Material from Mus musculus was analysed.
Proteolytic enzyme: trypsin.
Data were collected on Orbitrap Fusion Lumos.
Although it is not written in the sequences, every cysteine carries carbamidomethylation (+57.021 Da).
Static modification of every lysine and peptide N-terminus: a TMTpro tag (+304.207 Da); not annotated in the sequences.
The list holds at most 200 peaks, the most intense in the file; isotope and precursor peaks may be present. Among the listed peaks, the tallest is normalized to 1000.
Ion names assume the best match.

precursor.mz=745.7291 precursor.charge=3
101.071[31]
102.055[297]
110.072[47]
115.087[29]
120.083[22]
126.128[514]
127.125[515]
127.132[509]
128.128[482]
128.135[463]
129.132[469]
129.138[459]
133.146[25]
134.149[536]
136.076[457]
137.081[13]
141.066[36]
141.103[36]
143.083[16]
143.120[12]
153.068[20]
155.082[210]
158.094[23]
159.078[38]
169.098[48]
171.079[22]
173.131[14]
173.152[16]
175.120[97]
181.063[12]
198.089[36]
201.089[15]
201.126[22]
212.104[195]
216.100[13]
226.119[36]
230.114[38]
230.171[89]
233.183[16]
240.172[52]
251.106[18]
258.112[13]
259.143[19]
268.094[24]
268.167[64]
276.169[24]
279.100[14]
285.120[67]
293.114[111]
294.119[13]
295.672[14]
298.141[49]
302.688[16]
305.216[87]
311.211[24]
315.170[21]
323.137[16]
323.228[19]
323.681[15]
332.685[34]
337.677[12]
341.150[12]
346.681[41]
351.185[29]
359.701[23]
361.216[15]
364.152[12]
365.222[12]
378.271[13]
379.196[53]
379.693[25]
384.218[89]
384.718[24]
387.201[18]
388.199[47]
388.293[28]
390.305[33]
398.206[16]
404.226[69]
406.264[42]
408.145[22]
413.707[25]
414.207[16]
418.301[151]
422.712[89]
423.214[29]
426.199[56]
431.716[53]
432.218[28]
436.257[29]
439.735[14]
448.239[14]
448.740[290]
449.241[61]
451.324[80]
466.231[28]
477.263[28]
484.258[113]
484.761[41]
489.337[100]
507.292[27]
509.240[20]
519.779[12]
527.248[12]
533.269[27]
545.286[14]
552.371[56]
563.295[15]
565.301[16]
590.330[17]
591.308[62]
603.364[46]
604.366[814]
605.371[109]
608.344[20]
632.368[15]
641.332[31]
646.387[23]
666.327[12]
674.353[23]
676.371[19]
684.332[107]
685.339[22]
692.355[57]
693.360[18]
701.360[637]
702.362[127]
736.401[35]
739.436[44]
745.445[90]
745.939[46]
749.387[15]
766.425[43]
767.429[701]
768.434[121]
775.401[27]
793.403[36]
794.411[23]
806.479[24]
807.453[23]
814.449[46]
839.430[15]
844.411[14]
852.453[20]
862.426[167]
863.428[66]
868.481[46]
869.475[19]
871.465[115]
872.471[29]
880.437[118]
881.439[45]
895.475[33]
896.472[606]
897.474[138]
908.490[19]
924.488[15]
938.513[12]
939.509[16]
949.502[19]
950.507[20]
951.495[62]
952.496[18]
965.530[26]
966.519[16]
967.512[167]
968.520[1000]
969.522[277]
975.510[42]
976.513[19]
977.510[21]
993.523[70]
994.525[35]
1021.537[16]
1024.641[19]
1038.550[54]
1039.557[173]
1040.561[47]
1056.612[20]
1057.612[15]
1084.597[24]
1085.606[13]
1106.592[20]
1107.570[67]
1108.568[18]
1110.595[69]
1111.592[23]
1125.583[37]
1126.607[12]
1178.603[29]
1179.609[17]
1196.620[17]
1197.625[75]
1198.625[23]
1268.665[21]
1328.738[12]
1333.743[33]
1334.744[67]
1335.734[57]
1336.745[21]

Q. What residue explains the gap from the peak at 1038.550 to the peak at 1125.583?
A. The spacing of 87.033 matches serine (S), whose residue mass is 87.032.

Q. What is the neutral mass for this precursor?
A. (m/z − 1.00728) × 3 = 2234.165 Da.

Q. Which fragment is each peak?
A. 175.120 (y1 +R) | 276.169 (y2 +T) | 404.226 (y3 +Q) | 533.269 (y4 +E) | 701.360 (y6 +PA) | 351.185 (y6^2) | 814.449 (y7 +I) | 871.465 (y8 +G) | 968.520 (y9 +P) | 1039.557 (y10 +A) | 1110.595 (y11 +A) | 1197.625 (y12 +S) | 1268.665 (y13 +A) | 418.301 (b1 +I) | 489.337 (b2 +A) | 604.366 (b3 +D) | 767.429 (b4 +Y) | 896.472 (b5 +E) | 967.512 (b6 +A) | 1038.550 (b7 +A) | 1125.583 (b8 +S) | 1196.620 (b9 +A) | 158.094 (y1-17) | 259.143 (y2-17) | 387.201 (y3-17) | 684.332 (y6-17) | 950.507 (y9-18) | 951.495 (y9-17) | 949.502 (b6-18) | 1107.570 (b8-18) | 1178.603 (b9-18) | 390.305 (a1) | 739.436 (a4) | 868.481 (a5) | 939.509 (a6) | 115.087 (internal AA-28) | 141.066 (internal AS-18) | 141.103 (internal AP-28) | 143.083 (internal AA) | 155.082 (internal PG) | 159.078 (internal AS) | 169.098 (internal AP) | 201.089 (internal EA) | 212.104 (internal QT-18) | 226.119 (internal APG) | 230.114 (internal QT) | 251.106 (internal DY-28) | 258.112 (internal EQ) | 268.167 (internal PGI) | 279.100 (internal DY) | 293.114 (internal YE) | 298.141 (internal PAE) | 364.152 (internal YEA) | 365.222 (internal PGIP) | 426.199 (internal PAEQ) | 436.257 (internal PGIPA) | 527.248 (internal PAEQT) | 565.301 (internal PGIPAE) | 101.071 (immonium Q) | 102.055 (immonium E) | 136.076 (immonium Y) | 305.216 (cleaved tag) | 126.128 (reporter) | 127.125 (reporter) | 127.132 (reporter) | 128.128 (reporter) | 128.135 (reporter) | 129.132 (reporter) | 129.138 (reporter) | 133.146 (reporter) | 134.149 (reporter) | 137.081 (immonium Y 13C) | 294.119 (internal YE 13C) | 605.371 (b3 13C) | 685.339 (y6-17 13C) | 702.362 (y6 13C) | 768.434 (b4 13C) | 872.471 (y8 13C) | 897.474 (b5 13C) | 952.496 (y9-17 13C) | 969.522 (y9 13C) | 1040.561 (y10 13C) | 1108.568 (b8-18 13C) | 1111.592 (y11 13C) | 1179.609 (b9-18 13C) | 1198.625 (y12 13C)

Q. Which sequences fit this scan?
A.
  IADYEAASAAPGIPAEQTR 0.99